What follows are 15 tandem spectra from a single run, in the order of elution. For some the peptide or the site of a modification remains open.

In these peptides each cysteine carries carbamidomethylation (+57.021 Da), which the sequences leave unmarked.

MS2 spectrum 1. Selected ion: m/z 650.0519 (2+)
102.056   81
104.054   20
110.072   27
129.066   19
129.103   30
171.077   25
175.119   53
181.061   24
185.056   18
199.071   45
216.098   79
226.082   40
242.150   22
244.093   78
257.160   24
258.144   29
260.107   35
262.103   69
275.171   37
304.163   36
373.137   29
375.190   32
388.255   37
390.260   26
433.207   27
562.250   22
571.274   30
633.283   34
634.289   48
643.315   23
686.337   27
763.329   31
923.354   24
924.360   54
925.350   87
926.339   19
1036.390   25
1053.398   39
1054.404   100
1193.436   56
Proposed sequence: unassigned

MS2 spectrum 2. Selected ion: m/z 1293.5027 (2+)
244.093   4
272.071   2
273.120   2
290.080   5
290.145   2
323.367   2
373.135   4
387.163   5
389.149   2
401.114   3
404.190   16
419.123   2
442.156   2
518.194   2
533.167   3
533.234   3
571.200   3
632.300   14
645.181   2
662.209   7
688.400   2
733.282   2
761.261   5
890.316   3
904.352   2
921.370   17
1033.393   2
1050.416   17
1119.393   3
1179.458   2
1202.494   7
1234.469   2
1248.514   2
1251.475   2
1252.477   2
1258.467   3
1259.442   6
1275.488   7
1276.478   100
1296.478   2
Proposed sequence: none found

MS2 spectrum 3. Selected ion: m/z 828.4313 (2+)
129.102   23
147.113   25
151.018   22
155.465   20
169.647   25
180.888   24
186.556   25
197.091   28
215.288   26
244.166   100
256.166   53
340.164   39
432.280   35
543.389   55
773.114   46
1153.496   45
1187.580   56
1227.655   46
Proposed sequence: IAAVNPHGEGIHTDPK (90%)
PTMs: none; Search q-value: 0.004
Annotation: {"y1-18": 129.102, "y1": 147.113, "y2": 244.166, "b3": 256.166, "y11": 1187.580}

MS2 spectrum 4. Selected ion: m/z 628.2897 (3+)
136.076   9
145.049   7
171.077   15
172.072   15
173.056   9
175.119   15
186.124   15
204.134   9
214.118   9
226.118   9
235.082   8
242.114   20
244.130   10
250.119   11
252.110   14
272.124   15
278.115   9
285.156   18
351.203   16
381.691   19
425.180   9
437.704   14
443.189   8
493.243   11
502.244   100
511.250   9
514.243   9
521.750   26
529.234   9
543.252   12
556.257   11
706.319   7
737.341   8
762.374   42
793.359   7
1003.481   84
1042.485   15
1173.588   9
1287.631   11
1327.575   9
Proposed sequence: no reliable match

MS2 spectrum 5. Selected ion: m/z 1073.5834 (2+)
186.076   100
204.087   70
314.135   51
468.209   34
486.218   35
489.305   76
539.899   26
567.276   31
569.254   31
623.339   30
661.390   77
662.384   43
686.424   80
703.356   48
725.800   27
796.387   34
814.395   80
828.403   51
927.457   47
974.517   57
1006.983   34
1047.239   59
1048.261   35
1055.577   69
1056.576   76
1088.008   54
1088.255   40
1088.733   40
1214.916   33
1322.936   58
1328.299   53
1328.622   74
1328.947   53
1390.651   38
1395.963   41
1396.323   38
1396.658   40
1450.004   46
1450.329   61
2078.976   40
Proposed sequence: unidentified

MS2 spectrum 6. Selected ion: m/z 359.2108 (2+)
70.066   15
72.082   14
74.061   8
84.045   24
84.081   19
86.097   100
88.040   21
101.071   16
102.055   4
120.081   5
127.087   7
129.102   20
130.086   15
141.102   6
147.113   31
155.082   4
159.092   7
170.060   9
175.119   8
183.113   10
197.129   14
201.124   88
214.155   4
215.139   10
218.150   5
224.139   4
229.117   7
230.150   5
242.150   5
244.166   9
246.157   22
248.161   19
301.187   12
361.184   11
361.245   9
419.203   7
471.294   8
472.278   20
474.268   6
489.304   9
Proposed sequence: DLGAITK (35%); else DLGALTK (35%)
Annotation, taking the likeliest candidate: {"imm(T)": 74.061, "imm(K-17)": 84.081, "imm(L/I)": 86.097, "a1": 88.040, "y1-18": 129.102, "y1-17": 130.086, "y1": 147.113, "internal IT-18": 197.129, "a2": 201.124, "internal IT": 215.139, "b2": 229.117, "y2-18": 230.150, "internal LGA": 242.150, "y2": 248.161, "y3": 361.245, "y5-18": 471.294, "y5-17": 472.278, "y5": 489.304}

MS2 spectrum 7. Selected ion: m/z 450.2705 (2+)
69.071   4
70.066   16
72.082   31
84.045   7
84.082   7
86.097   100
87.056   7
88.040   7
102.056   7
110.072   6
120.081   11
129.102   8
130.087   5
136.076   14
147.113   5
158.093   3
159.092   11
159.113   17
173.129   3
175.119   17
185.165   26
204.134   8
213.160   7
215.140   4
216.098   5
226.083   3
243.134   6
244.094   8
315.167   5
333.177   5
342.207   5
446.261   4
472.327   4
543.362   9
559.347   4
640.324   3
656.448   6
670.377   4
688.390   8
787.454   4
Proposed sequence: NELALAIR (75%)
Annotation: {"imm(E-18)": 84.045, "imm(L/I)": 86.097, "a1": 87.056, "imm(E)": 102.056, "y1-17": 158.093, "y1": 175.119, "internal EL-28": 215.140, "a2": 216.098, "b2-18": 226.083, "internal EL": 243.134, "b2": 244.094, "y4": 472.327, "y5": 543.362, "y6": 656.448}

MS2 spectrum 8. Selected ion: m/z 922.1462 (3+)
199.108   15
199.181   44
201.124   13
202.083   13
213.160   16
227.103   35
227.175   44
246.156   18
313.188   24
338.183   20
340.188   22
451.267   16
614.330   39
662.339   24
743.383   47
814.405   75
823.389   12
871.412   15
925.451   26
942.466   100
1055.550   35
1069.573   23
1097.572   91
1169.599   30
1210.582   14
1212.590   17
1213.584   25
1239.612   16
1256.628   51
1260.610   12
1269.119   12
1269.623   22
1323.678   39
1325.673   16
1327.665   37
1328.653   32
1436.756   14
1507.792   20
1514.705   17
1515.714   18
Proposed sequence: none found

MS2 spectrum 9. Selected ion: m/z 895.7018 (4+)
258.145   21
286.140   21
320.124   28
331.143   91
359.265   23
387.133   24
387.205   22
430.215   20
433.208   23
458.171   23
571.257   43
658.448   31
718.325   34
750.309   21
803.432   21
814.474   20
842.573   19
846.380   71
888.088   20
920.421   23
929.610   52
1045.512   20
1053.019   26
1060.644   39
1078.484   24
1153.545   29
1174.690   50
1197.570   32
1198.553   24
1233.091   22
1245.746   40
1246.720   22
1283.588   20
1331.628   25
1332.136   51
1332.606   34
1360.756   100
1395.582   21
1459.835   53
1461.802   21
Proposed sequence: unknown
Several fragments fit a peptide of similar m/z: GCIVDANMSALSLVIVK/2 at m/z 895.48, with b3 331.143, y3 359.265, b4 430.215, y6 658.448, y8 842.573, y10 1060.644, y11 1174.690, y13 1360.756

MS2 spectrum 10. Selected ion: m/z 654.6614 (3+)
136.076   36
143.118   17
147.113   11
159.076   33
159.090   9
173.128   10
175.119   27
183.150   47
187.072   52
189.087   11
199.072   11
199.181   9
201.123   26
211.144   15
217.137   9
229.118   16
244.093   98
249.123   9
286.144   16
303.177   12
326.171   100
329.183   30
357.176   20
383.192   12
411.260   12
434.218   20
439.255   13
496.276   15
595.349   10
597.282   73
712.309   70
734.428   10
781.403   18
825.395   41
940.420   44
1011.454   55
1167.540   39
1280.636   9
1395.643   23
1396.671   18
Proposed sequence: DAGIPIDIGVADIDYMQR (99%)
PTMs: none; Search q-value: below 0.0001
Annotation: {"imm(Y)": 136.076, "a2": 159.076, "y1": 175.119, "internal IP-28": 183.150, "b2": 187.072, "internal ID-28": 201.123, "internal IP": 211.144, "internal ID": 229.118, "b3": 244.093, "y2": 303.177, "internal PID": 326.171, "a4": 329.183, "b4": 357.176, "y3": 434.218, "internal IPID": 439.255, "internal PIDIG": 496.276, "internal PIDIGV": 595.349, "y4": 597.282, "y5": 712.309, "y6": 825.395, "y7": 940.420, "y8": 1011.454, "y10": 1167.540, "y11": 1280.636, "y12": 1395.643}

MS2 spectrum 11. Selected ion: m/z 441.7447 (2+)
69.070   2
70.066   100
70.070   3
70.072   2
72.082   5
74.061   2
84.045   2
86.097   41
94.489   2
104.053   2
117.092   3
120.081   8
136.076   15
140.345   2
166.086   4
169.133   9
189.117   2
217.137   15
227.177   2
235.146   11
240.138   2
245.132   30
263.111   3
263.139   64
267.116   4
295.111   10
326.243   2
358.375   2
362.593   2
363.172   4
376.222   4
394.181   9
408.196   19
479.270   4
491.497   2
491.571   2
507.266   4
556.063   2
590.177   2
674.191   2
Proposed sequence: no reliable match

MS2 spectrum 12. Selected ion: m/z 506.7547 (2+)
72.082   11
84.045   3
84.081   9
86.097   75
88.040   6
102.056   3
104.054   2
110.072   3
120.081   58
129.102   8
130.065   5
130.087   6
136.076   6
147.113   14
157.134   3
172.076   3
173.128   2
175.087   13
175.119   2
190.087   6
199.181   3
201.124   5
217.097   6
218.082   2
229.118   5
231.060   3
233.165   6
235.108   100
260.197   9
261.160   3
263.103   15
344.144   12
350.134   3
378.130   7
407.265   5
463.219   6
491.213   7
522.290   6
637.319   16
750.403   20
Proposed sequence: no reliable match

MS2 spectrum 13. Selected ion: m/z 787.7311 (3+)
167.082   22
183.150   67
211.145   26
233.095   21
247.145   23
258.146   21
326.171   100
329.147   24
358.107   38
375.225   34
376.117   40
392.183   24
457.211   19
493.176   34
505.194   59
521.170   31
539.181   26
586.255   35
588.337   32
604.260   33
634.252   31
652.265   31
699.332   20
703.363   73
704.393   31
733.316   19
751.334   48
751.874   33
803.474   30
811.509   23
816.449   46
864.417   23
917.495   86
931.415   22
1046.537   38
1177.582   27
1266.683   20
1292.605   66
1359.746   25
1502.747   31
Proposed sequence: none found

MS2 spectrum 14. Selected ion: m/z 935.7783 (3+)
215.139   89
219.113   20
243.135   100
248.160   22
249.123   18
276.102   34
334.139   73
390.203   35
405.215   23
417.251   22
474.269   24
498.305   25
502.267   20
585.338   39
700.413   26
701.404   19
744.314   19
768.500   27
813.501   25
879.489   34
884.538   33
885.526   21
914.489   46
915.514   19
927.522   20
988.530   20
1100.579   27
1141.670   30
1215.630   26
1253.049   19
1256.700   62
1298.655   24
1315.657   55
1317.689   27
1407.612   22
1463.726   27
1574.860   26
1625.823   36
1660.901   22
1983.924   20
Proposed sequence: no confident match

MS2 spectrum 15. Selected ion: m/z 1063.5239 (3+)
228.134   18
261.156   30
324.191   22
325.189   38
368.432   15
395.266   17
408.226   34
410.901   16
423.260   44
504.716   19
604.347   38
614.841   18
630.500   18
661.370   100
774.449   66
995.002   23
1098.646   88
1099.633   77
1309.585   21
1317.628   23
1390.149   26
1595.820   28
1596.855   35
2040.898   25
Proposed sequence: no reliable match

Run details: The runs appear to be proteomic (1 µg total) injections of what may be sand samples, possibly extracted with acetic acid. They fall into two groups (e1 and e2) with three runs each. Digest: trypsin. Fragmentation was done with HCD.